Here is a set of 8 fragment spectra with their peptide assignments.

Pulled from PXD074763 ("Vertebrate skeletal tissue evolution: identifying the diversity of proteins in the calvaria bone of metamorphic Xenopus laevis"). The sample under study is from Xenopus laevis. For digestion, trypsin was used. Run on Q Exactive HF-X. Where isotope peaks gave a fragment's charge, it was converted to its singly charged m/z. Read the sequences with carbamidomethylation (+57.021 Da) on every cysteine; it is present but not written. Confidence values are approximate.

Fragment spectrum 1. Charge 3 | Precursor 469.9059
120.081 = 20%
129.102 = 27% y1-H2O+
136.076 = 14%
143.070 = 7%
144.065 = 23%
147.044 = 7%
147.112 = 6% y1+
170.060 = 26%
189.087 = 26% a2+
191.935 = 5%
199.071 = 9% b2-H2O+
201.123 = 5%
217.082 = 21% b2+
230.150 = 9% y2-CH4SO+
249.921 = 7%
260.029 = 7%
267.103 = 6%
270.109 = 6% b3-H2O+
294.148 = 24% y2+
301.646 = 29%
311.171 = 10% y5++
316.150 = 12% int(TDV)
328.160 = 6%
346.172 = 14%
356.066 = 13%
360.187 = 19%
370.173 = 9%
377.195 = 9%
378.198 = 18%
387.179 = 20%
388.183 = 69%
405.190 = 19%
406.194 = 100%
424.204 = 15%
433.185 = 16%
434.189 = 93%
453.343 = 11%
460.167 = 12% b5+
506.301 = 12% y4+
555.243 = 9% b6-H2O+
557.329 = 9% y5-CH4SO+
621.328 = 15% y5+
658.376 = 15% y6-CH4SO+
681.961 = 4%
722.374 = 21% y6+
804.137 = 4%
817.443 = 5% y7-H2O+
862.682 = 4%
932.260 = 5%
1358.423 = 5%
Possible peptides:
* DTADGILTDVIM(+15.99)K	secure, 99%
PTMs: oxidation on M12 | Order taken from the database: D1-T2, A3-G5, V10-I11

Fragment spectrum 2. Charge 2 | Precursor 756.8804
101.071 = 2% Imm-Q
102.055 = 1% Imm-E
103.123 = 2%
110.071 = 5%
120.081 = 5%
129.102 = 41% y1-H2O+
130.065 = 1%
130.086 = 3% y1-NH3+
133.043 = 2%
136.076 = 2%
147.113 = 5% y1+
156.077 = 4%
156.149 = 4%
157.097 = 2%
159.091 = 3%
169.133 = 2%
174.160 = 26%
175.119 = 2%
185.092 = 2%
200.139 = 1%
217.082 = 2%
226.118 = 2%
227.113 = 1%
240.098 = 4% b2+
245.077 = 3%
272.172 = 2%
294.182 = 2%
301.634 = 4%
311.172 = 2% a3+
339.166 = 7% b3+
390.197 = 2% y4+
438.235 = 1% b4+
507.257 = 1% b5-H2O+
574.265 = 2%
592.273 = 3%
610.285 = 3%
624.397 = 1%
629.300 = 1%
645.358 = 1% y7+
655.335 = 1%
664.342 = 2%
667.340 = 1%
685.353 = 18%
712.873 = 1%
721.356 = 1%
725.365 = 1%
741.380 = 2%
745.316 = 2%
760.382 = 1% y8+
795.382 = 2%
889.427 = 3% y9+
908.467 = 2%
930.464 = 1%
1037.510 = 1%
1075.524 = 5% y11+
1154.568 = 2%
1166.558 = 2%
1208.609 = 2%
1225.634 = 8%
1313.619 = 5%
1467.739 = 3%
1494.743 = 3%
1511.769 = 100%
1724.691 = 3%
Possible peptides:
* (-17.03)-QQVVSVEDAALADGK	probable, 90%
PTMs: cyclisation to pyroglutamate on the N-terminus | Order taken from the database: Q1-Q2, S5-V6, A9-L11, A12-G14

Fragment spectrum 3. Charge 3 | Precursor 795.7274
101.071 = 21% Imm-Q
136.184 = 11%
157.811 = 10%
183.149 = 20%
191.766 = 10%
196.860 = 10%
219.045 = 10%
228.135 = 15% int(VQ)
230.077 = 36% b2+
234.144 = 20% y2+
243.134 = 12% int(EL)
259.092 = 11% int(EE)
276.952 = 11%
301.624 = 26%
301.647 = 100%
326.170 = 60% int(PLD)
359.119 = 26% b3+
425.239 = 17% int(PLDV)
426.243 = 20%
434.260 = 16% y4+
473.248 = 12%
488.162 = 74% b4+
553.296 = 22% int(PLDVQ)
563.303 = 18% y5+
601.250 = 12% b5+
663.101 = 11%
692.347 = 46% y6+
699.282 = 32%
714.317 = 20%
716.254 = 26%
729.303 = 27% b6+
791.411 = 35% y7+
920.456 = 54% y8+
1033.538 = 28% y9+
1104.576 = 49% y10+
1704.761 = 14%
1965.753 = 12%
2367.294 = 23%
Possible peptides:
* NDEELQPLDVQALEVEESLSK	secure, 99%
PTMs: none | Order taken from the database: N1-D2, P7-Q11, S18-L19, S20-K21

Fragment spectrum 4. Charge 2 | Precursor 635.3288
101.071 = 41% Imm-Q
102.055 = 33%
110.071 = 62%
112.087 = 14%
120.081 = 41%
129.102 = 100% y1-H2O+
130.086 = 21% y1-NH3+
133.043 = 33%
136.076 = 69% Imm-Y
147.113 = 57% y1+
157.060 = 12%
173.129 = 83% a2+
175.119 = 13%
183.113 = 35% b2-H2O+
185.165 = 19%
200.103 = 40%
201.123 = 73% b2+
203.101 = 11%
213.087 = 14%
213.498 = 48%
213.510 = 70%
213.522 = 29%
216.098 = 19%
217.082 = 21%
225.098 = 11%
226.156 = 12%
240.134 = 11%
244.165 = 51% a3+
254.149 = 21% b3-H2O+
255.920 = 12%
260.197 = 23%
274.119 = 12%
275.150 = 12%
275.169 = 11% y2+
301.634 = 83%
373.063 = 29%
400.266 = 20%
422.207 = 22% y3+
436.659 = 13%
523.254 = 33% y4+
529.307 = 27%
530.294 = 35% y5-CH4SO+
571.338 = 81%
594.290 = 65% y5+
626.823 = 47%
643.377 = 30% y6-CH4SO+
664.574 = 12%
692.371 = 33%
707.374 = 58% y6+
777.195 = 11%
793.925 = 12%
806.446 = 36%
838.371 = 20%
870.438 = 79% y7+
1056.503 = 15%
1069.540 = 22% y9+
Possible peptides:
* LSAQYLATM(+15.99)QK	secure, 99%
PTMs: oxidation on M9 | Order taken from the database: L1-S2, A3-Q4

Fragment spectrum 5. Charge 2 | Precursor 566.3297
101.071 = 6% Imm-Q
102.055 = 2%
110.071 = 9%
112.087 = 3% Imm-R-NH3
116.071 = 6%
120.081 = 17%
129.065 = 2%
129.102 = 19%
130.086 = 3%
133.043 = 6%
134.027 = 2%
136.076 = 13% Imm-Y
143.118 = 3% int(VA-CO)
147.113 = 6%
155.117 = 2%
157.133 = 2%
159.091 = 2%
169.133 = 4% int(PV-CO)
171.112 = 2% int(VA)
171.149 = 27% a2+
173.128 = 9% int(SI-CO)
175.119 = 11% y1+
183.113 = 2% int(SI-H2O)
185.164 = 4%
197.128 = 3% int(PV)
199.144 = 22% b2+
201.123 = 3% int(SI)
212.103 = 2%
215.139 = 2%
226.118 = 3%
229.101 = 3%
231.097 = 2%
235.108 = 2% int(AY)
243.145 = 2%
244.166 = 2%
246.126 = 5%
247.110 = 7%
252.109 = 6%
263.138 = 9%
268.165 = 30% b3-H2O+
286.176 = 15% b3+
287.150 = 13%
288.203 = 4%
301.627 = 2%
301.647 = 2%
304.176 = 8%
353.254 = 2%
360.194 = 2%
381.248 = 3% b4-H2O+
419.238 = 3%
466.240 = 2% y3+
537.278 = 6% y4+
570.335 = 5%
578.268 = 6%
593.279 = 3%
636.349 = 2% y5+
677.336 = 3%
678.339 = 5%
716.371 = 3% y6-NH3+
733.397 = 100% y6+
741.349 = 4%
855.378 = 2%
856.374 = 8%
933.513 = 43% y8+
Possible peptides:
* VVSIPVAYQR	secure, 99%
PTMs: none | Order taken from the database: Y8-Q9

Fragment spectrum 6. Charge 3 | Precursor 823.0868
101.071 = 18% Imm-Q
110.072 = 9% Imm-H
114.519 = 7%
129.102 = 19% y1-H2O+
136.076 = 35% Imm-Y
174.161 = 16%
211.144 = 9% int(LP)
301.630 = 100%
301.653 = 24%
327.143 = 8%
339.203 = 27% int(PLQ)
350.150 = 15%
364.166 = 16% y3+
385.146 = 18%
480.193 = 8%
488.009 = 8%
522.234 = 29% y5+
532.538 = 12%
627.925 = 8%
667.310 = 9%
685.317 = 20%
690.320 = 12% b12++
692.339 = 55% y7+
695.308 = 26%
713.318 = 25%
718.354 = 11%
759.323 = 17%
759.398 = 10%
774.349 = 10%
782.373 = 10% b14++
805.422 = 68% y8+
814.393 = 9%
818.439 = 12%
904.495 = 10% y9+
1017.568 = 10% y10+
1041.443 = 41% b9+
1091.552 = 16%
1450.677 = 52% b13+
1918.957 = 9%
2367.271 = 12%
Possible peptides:
* CYPHPGSELPLQALVLGLGTCGK	probable, 90%
PTMs: only the fixed ones | Order taken from the database: C1-L9, P10-Q12, G17-L18, G19-T20, C21-K23

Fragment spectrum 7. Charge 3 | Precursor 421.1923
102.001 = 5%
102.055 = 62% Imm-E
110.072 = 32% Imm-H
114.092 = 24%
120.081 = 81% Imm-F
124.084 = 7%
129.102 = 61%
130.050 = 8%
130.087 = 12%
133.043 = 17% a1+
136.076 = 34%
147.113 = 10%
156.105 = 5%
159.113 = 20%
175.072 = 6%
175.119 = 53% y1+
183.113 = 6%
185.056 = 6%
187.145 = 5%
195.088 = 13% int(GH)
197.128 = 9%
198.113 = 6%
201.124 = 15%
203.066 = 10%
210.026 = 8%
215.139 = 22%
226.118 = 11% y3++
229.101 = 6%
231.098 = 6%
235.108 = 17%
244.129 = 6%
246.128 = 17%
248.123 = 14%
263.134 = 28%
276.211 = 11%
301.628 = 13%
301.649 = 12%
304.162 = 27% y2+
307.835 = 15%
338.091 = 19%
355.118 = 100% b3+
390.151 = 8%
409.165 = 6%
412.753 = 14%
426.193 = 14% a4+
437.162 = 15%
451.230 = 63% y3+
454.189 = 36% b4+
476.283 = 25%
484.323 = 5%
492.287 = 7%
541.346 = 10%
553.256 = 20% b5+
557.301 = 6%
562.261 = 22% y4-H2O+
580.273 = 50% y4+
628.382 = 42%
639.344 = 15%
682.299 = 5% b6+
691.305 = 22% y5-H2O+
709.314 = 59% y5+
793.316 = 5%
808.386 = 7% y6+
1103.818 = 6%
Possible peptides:
* CGHVVEEFER	secure, 99%
PTMs: only the fixed ones | Order taken from the database: C1-H3

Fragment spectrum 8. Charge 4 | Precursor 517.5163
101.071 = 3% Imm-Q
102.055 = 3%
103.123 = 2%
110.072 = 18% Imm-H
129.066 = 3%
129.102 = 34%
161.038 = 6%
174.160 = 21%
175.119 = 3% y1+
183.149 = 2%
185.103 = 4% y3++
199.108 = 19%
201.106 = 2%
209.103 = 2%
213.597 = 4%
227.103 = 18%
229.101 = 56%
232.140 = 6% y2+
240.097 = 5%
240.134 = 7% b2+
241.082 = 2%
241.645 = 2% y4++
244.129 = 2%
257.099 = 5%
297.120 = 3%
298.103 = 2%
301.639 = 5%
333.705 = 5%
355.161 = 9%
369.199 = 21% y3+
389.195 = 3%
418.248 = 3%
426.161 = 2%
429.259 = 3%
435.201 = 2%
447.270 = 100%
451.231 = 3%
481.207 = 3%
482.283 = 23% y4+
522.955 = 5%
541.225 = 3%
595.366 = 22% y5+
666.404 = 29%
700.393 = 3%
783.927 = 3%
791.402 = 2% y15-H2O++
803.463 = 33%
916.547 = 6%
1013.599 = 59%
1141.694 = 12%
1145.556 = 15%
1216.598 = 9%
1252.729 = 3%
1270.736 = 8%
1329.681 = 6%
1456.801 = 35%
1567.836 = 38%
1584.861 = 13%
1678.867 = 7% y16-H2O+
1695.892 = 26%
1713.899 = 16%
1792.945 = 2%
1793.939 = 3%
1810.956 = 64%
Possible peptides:
* (-17.03)-QKMPFQNGIDSVGSIIHGR	probable, 90%
PTMs: cyclisation to pyroglutamate on the N-terminus | Order taken from the database: Q1-K2, M3-S14